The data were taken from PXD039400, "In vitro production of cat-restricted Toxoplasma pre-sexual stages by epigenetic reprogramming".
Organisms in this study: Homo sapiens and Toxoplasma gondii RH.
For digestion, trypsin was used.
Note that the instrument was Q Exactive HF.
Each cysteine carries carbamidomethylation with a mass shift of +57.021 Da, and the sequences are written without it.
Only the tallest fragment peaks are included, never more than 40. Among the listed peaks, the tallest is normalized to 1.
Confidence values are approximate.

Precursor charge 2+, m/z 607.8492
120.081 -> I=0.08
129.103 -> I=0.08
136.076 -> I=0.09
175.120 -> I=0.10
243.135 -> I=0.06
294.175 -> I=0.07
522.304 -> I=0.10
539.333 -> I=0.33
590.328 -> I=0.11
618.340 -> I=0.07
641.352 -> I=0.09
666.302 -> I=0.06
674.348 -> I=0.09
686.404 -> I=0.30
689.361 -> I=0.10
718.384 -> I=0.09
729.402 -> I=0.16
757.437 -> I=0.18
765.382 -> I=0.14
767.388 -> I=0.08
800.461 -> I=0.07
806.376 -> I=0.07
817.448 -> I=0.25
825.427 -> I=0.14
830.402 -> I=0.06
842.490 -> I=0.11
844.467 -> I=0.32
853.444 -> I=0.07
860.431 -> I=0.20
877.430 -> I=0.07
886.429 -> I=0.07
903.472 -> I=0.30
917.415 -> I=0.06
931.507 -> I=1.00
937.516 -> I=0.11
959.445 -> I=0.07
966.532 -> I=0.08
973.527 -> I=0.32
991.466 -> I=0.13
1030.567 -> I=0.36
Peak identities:
y1	175.120
y5	539.333
y6	686.404
y7	757.437
y8	844.467
y9	931.507
y10	1030.567
y5-NH3	522.304
imm. F	120.081
Peptide call: AIVSSAFPPVAR
Est. probability: 99%
Chemical formula: C56H91N15O15 | Calculated mass: 1213.6819 Da | Mass error: +1.6 ppm | Explained intensity: 44% | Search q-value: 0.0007 | Precursor neutral mass: 1213.684 Da | Residues whose order the peaks leave open: A1-I2, P8-A11